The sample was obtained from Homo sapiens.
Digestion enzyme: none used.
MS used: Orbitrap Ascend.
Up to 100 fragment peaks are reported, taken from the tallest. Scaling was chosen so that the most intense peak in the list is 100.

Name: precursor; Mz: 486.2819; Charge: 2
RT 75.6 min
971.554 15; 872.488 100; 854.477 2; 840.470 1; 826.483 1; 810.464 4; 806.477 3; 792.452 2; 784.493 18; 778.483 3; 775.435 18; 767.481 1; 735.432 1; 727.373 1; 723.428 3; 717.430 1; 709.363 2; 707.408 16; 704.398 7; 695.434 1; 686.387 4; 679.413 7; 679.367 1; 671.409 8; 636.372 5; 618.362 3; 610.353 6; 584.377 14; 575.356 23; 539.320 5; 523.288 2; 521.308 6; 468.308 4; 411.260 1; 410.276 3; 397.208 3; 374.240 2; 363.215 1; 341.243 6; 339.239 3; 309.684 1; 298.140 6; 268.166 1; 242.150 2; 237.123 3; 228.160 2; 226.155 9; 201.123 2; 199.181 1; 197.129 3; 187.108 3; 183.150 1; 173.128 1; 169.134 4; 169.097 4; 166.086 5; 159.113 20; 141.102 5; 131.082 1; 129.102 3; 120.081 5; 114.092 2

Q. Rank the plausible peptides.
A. VPAEPKLAF
Certainty: 0.99
Other contenders: none in contention

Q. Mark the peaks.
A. 872.49 y(8) | 575.36 y(5) | 775.44 y(7) | 971.55 precursor | 226.16 PK internal | 704.40 y(6) | 298.14 PAE internal | 120.08 Imm-F | 166.09 y(1) | 141.10 PA-CO internal | 636.37 PAEPKL internal | 169.13 a(2) | 169.10 PA internal | 686.39 y(6)-H2O | 237.12 y(2) | 410.28 PKLA internal | 806.48 b(8) | 339.24 PKL internal | 197.13 b(2) | 778.48 a(8) | 397.21 b(4) | 523.29 PAEPK internal | 854.48 y(8)-H2O | 268.17 b(3) | 717.43 b(7)-H2O